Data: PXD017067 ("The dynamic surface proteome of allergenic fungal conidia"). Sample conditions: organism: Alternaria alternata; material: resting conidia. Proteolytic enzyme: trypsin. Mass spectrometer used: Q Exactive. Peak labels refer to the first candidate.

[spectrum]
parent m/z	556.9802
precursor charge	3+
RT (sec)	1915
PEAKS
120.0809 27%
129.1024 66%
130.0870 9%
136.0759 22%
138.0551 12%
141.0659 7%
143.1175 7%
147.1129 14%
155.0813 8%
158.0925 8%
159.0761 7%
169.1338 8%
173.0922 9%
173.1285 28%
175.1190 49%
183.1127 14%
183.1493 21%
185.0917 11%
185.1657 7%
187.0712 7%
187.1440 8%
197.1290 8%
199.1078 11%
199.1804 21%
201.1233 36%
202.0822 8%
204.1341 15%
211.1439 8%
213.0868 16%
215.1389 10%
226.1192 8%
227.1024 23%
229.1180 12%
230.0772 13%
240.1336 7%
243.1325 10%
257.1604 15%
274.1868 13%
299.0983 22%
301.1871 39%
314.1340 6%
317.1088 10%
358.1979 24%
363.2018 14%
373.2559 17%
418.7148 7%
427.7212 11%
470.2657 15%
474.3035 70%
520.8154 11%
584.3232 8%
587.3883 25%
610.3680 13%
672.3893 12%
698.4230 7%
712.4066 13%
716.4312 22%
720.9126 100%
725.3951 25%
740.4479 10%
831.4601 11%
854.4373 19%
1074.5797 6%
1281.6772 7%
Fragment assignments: 175.1190 [y1 +R], 274.1868 [y2 +V], 373.2559 [y3 +V], 474.3035 [y4 +T], 587.3883 [y5 +I], 716.4312 [y6 +E], 831.4601 [y7 +D], 1074.5797 [y9 +KD], 672.3893 [y11^2+ +IR], 720.9126 [y12^2+ +P], 229.1180 [b2 +(+27.99)-SI], 158.0925 [y1-NH3], 257.1604 [y2-NH3], 698.4230 [y6-H2O], 201.1233 [a2], 610.3680 [int(PIRKD)], 725.3951 [int(PIRKDD)]
What it could be:
1. (+27.99)-SIPIRKDDEITVVR, high
Calculated mass: 1667.9206 Da; Precursor mass error: -1.1 ppm; Intensity explained: 40%; Bond coverage: 10 of 13; Source protein: Ribosomal protein L24 (AA0117_g412, A0A177DU06); Neutral mass: 1667.919 Da; Residues the ladder does not order: S1-I2, I4-R5, K6-D7